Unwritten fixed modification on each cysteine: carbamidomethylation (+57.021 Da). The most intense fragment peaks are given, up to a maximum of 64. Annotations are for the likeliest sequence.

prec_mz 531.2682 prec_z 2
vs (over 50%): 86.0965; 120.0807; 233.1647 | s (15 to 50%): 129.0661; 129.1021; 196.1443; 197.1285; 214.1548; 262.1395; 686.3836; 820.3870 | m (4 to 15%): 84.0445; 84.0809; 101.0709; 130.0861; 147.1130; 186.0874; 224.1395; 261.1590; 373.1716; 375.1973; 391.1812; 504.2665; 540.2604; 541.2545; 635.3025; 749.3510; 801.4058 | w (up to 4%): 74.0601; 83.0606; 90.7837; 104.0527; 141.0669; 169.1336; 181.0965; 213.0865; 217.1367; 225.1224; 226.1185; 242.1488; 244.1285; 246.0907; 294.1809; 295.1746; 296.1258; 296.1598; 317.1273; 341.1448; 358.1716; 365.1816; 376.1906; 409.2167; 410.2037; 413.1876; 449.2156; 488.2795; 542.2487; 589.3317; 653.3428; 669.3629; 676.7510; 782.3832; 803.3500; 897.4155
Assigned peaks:
immonium E-H2O 84.0445
immonium K-NH3 84.0809
immonium L/I 86.0965
a1 101.0709
immonium M 104.0527
y1-H2O 129.1021
y1-NH3 130.0861
y1 147.1130
a2 214.1548
b2-H2O 224.1395
b2-NH3 225.1224
b2 242.1488
y2-H2O 244.1285
y2 262.1395
b3-H2O 295.1746
b3-NH3 296.1598
ANM internal 317.1273
y3-H2O 373.1716
y3 391.1812
b4-H2O 409.2167
b4-NH3 410.2037
y4 504.2665
b5-H2O 540.2604
y5 635.3025
b6-H2O 653.3428
y6 749.3510
b7-H2O 782.3832
y7 820.3870
b8-H2O 897.4155
First choice: QIANMLEDK - near certain, 99%
Modified residues: none | Chemical formula: C44H76N12O16S | Share of listed intensity explained: 45% | Bonds covered: 7 of 8 | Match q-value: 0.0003

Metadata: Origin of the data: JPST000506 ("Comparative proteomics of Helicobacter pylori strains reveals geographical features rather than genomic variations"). Experimental condition: organism: Helicobacter pylori. The proteins underwent trypsin digestion.